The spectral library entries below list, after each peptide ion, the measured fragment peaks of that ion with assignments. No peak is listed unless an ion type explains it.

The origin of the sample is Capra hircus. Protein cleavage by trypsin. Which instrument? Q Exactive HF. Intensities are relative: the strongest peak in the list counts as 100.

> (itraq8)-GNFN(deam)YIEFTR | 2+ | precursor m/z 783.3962
112.087 13 R-NH3 immonium
136.076 43 Y immonium
158.092 17 y1-NH3
175.119 75 y1
249.124 11 int(FT)
259.141 25 y2-NH3
276.167 11 y2
362.230 32 b1
406.204 20 y3-NH3
423.235 37 y3
476.275 21 b2
552.289 11 y4
623.342 12 b3
665.370 11 y5
738.370 69 b4
828.424 100 y6
901.432 41 b5
943.449 15 y7
1014.515 12 b6
1090.522 10 y8
1204.572 13 y9
Conf.: high

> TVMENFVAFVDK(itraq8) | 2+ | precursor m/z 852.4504
104.053 32 M immonium
173.128 100 a2
201.123 81 b2
226.083 8 int(EN-H2O)
233.095 15 int(ME-CO)
234.124 17 int(NF-CO)
244.093 24 int(EN)
261.091 54 int(ME)
262.118 20 int(NF)
318.182 9 int(FVA)
332.165 15 b3
361.187 15 int(NFV)
375.133 50 int(MEN)
391.162 16 int(ENF)
451.313 82 y1
522.202 18 int(MENF)
558.226 10 b5-NH3
566.340 39 y2
665.412 30 y3
812.473 29 y4
883.516 40 y5
982.585 18 y6
Conf.: high

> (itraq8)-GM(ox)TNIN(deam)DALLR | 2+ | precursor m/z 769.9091
158.093 9 y1-NH3
175.119 63 y1
271.177 17 y2-NH3
288.203 8 y2
302.097 7 int(N(deam)DA)
362.231 24 b1
445.268 8 b2-CH4SO
472.325 86 y4
587.352 100 y5
660.359 20 b4-CH4SO
685.355 7 y6-NH3
702.380 43 y6
737.910 49 parent-CH4SO++
773.445 9 b5-CH4SO
815.467 7 y7
888.472 12 b6-CH4SO
929.506 23 y8
1003.495 12 b7-CH4SO
1030.547 12 y9
1074.539 8 b8-CH4SO
1113.590 10 y10-CH4SO
Conf.: high